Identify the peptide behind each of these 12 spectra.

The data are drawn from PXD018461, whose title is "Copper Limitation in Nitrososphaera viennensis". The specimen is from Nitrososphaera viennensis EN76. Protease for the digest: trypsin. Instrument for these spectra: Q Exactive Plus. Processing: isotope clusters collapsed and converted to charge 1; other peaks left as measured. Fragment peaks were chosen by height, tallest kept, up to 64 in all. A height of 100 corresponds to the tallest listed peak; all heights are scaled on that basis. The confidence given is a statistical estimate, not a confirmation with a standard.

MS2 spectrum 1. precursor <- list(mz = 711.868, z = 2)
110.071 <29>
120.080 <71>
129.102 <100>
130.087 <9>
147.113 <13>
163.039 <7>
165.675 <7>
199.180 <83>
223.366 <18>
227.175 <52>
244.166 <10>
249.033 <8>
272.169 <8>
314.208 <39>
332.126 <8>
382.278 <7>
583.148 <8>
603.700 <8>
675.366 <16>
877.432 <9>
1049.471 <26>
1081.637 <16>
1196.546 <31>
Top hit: LLFDGAMGTEIQK
Confidence: very likely, 90%
Assigned peaks: [(120.080, "F immonium"), (129.102, "y1-H2O"), (130.087, "y1-NH3"), (147.113, "y1"), (199.180, "a2"), (227.175, "b2"), (675.366, "y6"), (877.432, "y8"), (1196.546, "y11")]

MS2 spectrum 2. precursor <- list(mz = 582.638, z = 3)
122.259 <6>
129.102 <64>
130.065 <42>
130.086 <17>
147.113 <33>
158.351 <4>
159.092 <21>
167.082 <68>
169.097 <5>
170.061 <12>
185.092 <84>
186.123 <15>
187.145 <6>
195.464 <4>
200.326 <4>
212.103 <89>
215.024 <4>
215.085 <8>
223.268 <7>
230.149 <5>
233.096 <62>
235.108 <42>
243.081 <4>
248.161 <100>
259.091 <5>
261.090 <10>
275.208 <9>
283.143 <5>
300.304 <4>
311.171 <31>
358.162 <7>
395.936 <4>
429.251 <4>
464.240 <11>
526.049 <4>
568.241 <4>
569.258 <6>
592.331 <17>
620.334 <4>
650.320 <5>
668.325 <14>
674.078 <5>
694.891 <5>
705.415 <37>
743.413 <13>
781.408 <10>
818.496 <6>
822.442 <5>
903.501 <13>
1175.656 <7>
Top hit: EMPNVEEVIIKTDTK
Confidence: near certain, 99%
Assigned peaks: [(129.102, "y1-H2O"), (130.086, "y1-NH3"), (147.113, "y1"), (230.149, "y2-H2O"), (233.096, "a2"), (243.081, "b2-H2O"), (248.161, "y2"), (261.090, "b2"), (311.171, "internal PNV"), (358.162, "internal VEE"), (464.240, "y4"), (569.258, "internal PNVEE"), (592.331, "y5"), (668.325, "internal PNVEEV"), (694.891, "y12++"), (705.415, "y6"), (743.413, "y13++"), (818.496, "y7"), (1175.656, "y10")]

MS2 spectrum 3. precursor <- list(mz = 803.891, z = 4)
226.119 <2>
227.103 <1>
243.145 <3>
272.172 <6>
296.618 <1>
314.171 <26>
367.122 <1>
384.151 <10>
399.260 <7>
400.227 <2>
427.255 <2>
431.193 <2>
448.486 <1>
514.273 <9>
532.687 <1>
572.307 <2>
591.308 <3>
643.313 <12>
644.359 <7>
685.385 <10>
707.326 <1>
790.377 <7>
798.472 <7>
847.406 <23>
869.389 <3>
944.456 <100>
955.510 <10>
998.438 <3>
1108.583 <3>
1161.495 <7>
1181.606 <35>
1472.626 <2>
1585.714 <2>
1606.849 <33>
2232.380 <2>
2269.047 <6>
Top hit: SINKEILFYYESRQNPNGDPGFENQPR
Confidence: very likely, 90%
Assigned peaks: [(226.119, "internal QP"), (243.145, "internal NK"), (272.172, "y2"), (384.151, "internal PNGD"), (400.227, "y3"), (431.193, "internal PGFE"), (514.273, "y4"), (572.307, "b5"), (591.308, "b14+++"), (643.313, "y5"), (685.385, "b6"), (790.377, "y6"), (798.472, "b7"), (847.406, "y7"), (944.456, "y8"), (1108.583, "b9"), (2269.047, "b19")]

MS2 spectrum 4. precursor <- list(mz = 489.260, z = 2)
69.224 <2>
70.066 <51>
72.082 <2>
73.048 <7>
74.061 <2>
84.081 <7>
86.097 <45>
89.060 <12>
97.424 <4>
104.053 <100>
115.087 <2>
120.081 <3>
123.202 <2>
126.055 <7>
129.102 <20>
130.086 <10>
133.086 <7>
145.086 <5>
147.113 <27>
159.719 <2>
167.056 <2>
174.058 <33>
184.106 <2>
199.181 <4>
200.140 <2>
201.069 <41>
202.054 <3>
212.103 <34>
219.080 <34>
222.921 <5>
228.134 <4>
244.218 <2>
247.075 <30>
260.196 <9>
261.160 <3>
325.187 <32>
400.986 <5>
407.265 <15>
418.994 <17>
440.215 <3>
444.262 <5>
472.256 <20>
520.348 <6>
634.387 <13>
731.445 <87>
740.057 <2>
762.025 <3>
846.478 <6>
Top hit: MDPNIFIK
Confidence: near certain, 99%
Assigned peaks: [(70.066, "P immonium"), (84.081, "K-NH3 immonium"), (86.097, "L/I immonium"), (104.053, "M immonium"), (120.081, "F immonium"), (129.102, "y1-H2O"), (130.086, "y1-NH3"), (147.113, "y1"), (184.106, "internal PN-CO"), (200.140, "internal NI-CO"), (212.103, "internal PN"), (219.080, "a2"), (228.134, "internal NI"), (247.075, "b2"), (260.196, "y2"), (261.160, "internal IF"), (325.187, "internal PNI"), (407.265, "y3"), (440.215, "internal DPNI"), (472.256, "internal PNIF"), (520.348, "y4"), (634.387, "y5"), (731.445, "y6"), (846.478, "y7")]

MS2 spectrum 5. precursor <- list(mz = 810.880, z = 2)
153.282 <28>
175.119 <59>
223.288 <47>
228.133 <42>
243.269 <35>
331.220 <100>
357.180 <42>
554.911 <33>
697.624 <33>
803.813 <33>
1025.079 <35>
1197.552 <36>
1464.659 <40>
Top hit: LNEWGAFENNDRR
Confidence: very likely, 90%
Assigned peaks: [(175.119, "y1"), (228.133, "b2"), (331.220, "y2"), (357.180, "b3")]

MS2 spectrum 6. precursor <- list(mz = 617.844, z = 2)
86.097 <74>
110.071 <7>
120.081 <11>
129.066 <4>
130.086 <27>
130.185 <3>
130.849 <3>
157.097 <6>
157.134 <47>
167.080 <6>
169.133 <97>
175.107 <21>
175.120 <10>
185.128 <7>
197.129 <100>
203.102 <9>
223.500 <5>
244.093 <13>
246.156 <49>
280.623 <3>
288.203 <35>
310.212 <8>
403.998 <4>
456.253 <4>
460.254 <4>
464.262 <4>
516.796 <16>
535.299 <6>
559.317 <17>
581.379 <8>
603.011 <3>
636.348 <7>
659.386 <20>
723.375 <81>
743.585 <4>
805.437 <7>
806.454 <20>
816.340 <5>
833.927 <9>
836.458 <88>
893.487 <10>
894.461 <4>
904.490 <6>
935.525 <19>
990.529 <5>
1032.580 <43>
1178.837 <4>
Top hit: TTPVISTAAAFR
Confidence: near certain, 99%
Assigned peaks: [(86.097, "L/I immonium"), (120.081, "F immonium"), (169.133, "internal PV-CO"), (175.107, "a2"), (175.120, "y1"), (197.129, "internal PV"), (203.102, "b2"), (310.212, "internal PVI"), (464.262, "y4"), (516.796, "y10++"), (535.299, "y5"), (636.348, "y6"), (723.375, "y7"), (836.458, "y8"), (935.525, "y9"), (1032.580, "y10")]

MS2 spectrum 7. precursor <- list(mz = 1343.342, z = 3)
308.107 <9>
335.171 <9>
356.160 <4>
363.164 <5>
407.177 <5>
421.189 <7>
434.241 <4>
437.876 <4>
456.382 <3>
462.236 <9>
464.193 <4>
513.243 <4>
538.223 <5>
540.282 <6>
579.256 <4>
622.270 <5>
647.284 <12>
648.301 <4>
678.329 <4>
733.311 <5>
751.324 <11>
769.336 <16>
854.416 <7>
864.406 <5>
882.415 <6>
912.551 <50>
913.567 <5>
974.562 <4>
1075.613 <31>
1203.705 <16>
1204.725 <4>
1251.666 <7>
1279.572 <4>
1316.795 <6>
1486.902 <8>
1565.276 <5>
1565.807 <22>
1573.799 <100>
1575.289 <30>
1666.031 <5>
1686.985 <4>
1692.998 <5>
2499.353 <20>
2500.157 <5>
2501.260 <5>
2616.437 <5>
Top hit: TGGFVC(+57.02)FIPWSFEPNNTEMQAQGLIKYPSGGLQLLK
Confidence: very likely, 90%
Assigned peaks: [(308.107, "internal C(+57.02)F"), (335.171, "a4"), (363.164, "b4"), (407.177, "internal FVC(+57.02)"), (421.189, "internal C(+57.02)FI"), (434.241, "a5"), (462.236, "b5"), (464.193, "internal GFVC(+57.02)"), (622.270, "b6"), (647.284, "internal PWSFE"), (751.324, "b7-H2O"), (769.336, "b7"), (864.406, "b8-H2O"), (882.415, "b8"), (912.551, "y9"), (1075.613, "y10"), (1203.705, "y11"), (1316.795, "y12"), (1486.902, "y14"), (1565.276, "y28-NH3++"), (1573.799, "y28++")]

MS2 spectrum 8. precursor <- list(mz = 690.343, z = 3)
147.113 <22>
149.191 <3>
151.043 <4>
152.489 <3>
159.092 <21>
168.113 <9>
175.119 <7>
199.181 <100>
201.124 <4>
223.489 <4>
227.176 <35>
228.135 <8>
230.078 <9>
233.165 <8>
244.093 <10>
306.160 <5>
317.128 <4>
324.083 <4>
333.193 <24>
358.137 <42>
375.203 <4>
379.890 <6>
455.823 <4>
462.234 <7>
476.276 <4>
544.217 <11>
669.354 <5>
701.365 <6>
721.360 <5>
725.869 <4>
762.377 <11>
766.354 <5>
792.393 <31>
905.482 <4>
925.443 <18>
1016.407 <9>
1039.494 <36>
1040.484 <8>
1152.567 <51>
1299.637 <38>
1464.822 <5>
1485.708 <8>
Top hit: LLNDQWFLNYGDKEWK
Confidence: near certain, 99%
Assigned peaks: [(147.113, "y1"), (159.092, "W immonium"), (199.181, "a2"), (227.176, "b2"), (228.135, "internal LN"), (230.078, "internal ND"), (244.093, "internal DQ"), (333.193, "y2"), (358.137, "internal NDQ"), (375.203, "internal FLN"), (462.234, "y3"), (544.217, "internal NDQW"), (762.377, "y6"), (925.443, "y7"), (1039.494, "y8"), (1152.567, "y9"), (1299.637, "y10"), (1485.708, "y11")]

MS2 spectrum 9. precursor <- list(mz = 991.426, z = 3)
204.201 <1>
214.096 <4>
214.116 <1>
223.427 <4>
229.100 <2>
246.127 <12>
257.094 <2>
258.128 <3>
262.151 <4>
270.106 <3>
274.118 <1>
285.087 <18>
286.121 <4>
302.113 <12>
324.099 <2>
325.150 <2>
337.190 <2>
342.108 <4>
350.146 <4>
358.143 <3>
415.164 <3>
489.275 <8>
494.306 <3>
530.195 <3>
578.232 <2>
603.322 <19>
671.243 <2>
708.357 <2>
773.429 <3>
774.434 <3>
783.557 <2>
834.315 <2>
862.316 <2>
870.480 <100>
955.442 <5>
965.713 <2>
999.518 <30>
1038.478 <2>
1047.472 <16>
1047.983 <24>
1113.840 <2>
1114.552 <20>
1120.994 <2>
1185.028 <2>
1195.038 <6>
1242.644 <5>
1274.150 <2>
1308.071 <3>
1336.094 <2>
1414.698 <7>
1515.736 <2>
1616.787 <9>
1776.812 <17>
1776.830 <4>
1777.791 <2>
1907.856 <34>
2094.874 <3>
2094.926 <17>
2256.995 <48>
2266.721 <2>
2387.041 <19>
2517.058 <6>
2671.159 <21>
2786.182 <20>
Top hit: WDGPMEYWMC(+57.02)TTGDKDEPGINGGLSR
Confidence: near certain, 99%
Assigned peaks: [(229.100, "internal PM"), (262.151, "y2"), (270.106, "internal DGP"), (274.118, "a2"), (286.121, "internal GPM"), (302.113, "b2"), (358.143, "internal PME"), (415.164, "internal GPME"), (489.275, "y5"), (603.322, "y6"), (773.429, "y8"), (870.480, "y9"), (999.518, "y10"), (1038.478, "y19-H2O++"), (1047.472, "y19++"), (1114.552, "y11"), (1185.028, "y21-NH3++"), (1242.644, "y12"), (1336.094, "y24++"), (1414.698, "y14"), (1515.736, "y15"), (1616.787, "y16"), (1776.812, "y17"), (1907.856, "y18"), (2256.995, "y20"), (2517.058, "y22"), (2671.159, "y24"), (2786.182, "y25")]

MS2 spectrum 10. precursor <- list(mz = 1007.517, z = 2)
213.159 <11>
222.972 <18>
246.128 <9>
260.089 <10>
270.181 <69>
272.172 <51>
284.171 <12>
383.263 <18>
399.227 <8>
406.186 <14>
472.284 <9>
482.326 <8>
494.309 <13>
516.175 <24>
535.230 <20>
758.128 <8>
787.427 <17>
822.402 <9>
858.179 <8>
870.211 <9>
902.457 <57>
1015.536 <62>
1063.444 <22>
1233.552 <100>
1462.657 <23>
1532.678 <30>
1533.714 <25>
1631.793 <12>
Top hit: GLVIVADLGLNDDAIEAC(+57.02)R
Confidence: very likely, 90%
Assigned peaks: [(213.159, "internal LV"), (270.181, "b3"), (383.263, "b4"), (406.186, "y3"), (482.326, "b5"), (535.230, "y4"), (1063.444, "y9"), (1233.552, "y11"), (1532.678, "y14"), (1631.793, "y15")]

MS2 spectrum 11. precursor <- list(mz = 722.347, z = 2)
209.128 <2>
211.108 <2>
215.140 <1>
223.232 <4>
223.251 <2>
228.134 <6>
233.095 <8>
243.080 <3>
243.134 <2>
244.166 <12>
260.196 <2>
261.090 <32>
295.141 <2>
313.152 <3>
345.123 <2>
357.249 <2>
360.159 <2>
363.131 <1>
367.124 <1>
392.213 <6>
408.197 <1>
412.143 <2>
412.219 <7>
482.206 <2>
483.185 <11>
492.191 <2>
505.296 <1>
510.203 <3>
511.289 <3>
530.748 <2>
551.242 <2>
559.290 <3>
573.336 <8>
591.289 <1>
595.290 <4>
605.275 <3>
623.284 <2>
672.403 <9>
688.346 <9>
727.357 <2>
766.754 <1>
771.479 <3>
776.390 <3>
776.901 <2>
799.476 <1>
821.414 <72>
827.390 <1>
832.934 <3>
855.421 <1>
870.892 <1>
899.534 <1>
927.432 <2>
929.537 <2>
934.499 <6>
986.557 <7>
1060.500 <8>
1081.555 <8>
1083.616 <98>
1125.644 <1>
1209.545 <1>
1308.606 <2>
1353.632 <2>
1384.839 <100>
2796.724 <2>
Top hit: GGTM(+15.99)FIPSFSVER
Confidence: very likely, 90%
Assigned peaks: [(345.123, "b4-H2O"), (363.131, "b4"), (408.197, "internal M(+15.99)FI"), (482.206, "a5"), (492.191, "b5-H2O"), (510.203, "b5"), (559.290, "b6-CH4SO"), (595.290, "a6"), (605.275, "b6-H2O"), (623.284, "b6"), (821.414, "y7"), (934.499, "y8"), (1081.555, "y9")]

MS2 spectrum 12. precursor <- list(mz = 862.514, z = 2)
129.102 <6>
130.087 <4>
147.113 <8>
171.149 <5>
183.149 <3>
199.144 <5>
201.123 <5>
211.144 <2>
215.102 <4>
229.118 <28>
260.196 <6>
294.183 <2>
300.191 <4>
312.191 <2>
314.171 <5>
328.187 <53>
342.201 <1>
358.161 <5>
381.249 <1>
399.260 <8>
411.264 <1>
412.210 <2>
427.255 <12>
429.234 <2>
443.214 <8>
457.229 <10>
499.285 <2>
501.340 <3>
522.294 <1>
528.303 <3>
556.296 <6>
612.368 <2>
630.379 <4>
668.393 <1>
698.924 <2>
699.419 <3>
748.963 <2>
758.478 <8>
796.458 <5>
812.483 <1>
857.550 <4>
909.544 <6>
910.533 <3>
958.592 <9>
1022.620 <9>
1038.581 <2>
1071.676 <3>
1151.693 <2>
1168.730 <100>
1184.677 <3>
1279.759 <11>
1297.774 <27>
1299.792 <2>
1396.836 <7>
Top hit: LDVVEPLTVKEQIIK
Confidence: near certain, 99%
Assigned peaks: [(129.102, "y1-H2O"), (130.087, "y1-NH3"), (147.113, "y1"), (171.149, "internal VV-CO"), (183.149, "internal PL-CO"), (199.144, "internal VV"), (201.123, "a2"), (211.144, "internal PL"), (215.102, "internal DV"), (229.118, "b2"), (260.196, "y2"), (294.183, "internal PLT-H2O"), (300.191, "a3"), (312.191, "internal PLT"), (314.171, "internal DVV"), (328.187, "b3"), (399.260, "a4"), (427.255, "b4"), (443.214, "internal DVVE"), (499.285, "internal KEQI"), (501.340, "y4"), (528.303, "a5"), (556.296, "b5"), (612.368, "y5-H2O"), (630.379, "y5"), (668.393, "internal PLTVKE"), (698.924, "y12++"), (699.419, "y12++ isotope"), (758.478, "y6"), (857.550, "y7"), (958.592, "y8"), (1071.676, "y9"), (1151.693, "y10-NH3"), (1168.730, "y10"), (1279.759, "y11-H2O"), (1297.774, "y11"), (1396.836, "y12")]